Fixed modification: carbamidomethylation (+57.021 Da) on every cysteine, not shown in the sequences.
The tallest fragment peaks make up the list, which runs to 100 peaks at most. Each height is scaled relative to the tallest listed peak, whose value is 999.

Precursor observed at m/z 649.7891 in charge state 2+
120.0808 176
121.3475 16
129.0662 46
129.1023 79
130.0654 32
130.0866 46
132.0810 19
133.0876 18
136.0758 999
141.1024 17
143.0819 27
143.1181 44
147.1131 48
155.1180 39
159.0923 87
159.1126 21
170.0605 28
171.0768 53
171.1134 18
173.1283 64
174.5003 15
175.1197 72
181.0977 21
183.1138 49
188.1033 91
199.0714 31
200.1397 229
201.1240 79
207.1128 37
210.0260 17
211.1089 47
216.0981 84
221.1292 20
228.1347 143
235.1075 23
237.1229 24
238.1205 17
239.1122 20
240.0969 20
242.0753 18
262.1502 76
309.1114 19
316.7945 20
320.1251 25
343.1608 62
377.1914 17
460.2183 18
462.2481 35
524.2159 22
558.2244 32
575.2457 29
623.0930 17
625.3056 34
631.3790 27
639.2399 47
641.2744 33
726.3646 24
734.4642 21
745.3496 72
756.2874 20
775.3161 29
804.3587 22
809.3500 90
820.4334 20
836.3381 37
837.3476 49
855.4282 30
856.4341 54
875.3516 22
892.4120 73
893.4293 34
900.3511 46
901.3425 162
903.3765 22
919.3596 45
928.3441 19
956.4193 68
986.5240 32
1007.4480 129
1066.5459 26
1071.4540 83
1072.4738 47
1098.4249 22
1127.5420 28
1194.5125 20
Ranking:
#1 NLDFGIDM(+15.99)DSR (99%)
Calculated monoisotopic mass: 1297.5609 Da | Precursor error: +2.1 ppm | Intensity explained: 30% | Bonds covered: 7 of 10 | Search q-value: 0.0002 | From protein: ATP-binding cassette sub-family F member 1 (ABCF1, Q8NE71) | Position in protein: 643-653 | Order not fixed by the main ion series: N1-L2, G5-I6, M8-D9
What each peak is:
- 175.1197: y1
- 262.1502: y2
- 524.2159: y4
- 639.2399: y5
- 320.1251: y5 2+
- 809.3500: y7
- 956.4193: y8
- 1071.4540: y9
- 228.1347: b2
- 343.1608: b3
- 460.2183: y4-CH4SO
- 575.2457: y5-CH4SO
- 745.3496: y7-CH4SO
- 1007.4480: y9-CH4SO
- 211.1089: b2-NH3
- 200.1397: a2
- 641.2744: precursor-NH3 2+
- 120.0808: imm F

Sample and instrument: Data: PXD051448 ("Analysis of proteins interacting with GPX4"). The sample comes from Homo sapiens. The sample: strain: HEK293T; material: cell lysate; genotype: overexpression of Flag-GPX4; extract: anti-Flag immunoprecipitation. The enzyme used for digestion was trypsin. How were the spectra acquired? On LTQ Orbitrap, using HCD.